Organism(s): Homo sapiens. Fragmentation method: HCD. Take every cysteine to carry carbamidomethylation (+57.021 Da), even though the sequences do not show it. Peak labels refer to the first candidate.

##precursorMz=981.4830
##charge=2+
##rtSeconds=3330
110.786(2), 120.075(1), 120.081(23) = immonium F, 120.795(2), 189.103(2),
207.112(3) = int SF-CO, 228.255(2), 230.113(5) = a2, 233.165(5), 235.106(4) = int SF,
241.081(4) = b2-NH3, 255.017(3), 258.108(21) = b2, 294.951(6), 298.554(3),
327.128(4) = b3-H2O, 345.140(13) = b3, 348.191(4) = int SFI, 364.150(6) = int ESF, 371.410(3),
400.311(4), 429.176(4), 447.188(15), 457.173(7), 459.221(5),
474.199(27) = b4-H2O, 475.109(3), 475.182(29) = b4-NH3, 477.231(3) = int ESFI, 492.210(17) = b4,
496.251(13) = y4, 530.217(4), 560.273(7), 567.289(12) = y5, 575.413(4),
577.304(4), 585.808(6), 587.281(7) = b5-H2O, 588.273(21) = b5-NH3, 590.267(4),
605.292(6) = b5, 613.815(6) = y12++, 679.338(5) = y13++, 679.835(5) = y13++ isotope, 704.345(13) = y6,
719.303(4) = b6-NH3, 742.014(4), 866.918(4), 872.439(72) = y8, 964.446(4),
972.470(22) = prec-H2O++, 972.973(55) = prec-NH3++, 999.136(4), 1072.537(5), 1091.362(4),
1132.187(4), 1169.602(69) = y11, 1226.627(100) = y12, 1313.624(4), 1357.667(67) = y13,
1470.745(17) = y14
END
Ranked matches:
  QESFIMGPVTPAHAGTYR, probability 0.99
PTMs: none; Monoisotopic mass: 1960.9465 Da; Mass error: +2.5 ppm; Share of listed intensity explained: 84%; Cleavages seen: 10 of 17; Source protein: Killer cell immunoglobulin-like receptor 3DL2 (KIR3DL2, P43630); Protein positions: 77-94; Observed mass: 1960.951 Da